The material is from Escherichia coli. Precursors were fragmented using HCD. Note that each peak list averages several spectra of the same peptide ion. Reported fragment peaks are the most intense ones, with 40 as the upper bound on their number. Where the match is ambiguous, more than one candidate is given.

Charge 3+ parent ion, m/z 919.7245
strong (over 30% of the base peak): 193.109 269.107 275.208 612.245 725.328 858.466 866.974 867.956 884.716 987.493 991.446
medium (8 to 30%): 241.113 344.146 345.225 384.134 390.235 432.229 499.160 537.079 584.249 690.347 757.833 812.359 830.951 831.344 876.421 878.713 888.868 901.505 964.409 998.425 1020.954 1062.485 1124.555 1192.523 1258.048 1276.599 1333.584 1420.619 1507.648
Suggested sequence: HMDDIISGEFS[Carbamidomethyl]SGMMADWANDDKK (prob. 0.99)
Formula: C115H173N31O42S3
Monoisotopic mass: 2756.1517 Da
Explained intensity: 40%
Cleavages seen: 13 of 23
From protein: Ketol-acid reductoisomerase (NADP(+)) (ilvC, P05793)
Stretches of unproven order: H1-M2, G8-E9, F10-M15, A19-D21
Fragment annotation: 275.208 is y2, 390.235 is y3, 690.347 is y6, 876.421 is y7, 991.446 is y8, 1062.485 is y9, 269.107 is b2, 384.134 is b3, 499.160 is b4, 612.245 is b5, 725.328 is b6, 812.359 is b7, 998.425 is b9, 964.409 is y17-H2O(2+), 241.113 is a2, 584.249 is a5, 344.146 is internal DDI